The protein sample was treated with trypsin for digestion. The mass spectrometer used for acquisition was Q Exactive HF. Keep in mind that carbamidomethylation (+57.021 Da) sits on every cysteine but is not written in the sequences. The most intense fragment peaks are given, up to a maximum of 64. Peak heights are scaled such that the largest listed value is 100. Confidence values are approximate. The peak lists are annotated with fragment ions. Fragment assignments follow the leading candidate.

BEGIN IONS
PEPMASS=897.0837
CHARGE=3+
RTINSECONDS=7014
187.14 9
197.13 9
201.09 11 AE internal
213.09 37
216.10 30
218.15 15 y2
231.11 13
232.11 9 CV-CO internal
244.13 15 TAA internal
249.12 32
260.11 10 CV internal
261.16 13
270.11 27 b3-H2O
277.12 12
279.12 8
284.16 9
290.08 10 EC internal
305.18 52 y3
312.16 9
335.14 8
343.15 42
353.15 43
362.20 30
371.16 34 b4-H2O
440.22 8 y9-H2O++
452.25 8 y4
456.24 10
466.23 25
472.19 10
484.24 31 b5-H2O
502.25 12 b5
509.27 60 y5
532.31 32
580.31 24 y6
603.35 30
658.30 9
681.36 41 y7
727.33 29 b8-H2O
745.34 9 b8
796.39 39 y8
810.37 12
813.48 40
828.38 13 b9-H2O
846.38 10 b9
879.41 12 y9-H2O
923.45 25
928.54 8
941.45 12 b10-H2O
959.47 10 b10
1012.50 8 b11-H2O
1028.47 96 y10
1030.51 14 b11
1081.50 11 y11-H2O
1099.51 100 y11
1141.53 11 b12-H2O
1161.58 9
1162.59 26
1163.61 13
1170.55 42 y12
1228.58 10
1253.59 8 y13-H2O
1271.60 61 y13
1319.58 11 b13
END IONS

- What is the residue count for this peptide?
  It has 27 residues.

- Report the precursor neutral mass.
  Using (m/z − 1.00728) × 3, the mass is 2688.229 Da.

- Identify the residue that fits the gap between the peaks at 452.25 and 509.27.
  With a residue mass of 57.02, glycine (G) matches the gap of 57.02.

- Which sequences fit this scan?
  EGTTIDGATLAECVTAAMTDTAGFSAK (almost certain)
Probably co-isolated: EFFGTSQLSQFMDQNNPLAGLTNK (3+, m/z 896.43): 261.16 [y2], 277.12 [b2], 362.20 [y3], 532.31 [y5], 603.35 [y6], 813.48 [y8]